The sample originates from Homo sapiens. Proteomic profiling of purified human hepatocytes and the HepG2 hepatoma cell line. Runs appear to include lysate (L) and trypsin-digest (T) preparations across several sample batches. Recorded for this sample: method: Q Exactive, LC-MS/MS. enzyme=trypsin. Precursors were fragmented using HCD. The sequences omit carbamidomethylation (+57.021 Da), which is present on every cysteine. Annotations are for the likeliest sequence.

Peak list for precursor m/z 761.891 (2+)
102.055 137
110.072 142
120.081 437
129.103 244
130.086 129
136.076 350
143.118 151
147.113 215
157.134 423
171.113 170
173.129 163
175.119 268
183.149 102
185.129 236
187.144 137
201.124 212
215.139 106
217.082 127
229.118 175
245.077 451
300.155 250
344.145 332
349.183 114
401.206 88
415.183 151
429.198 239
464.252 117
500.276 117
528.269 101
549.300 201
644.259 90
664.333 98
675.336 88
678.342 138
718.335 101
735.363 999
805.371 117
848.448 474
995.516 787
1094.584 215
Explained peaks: y1+ = 175.119; y3+ = 349.183; y5+ = 549.300; y6+ = 678.342; y7+ = 735.363; y8+ = 848.448; y9+ = 995.516; y10+ = 1094.584; b2+ = 185.129; b3+ = 300.155; b4+ = 429.198; b5+ = 528.269; b6+ = 675.336; y7-NH3+ = 718.335; a2+ = 157.134; a4+ = 401.206; internal IG-CO = 143.118; internal IG = 171.113; internal SL-CO = 173.129; internal SL = 201.124; internal ES = 217.082; internal LN(deam) = 229.118; internal N(deam)E = 245.077; internal N(deam)EV = 344.145; imm E = 102.055; imm F = 120.081
Best hit: ALN(deam)EVFIGESLSSR (prob. 99%)
Theoretical neutral mass: 1521.7675 Da; Observed mass: 1521.767 Da; Stretches of unproven order: A1-L2, S10-L11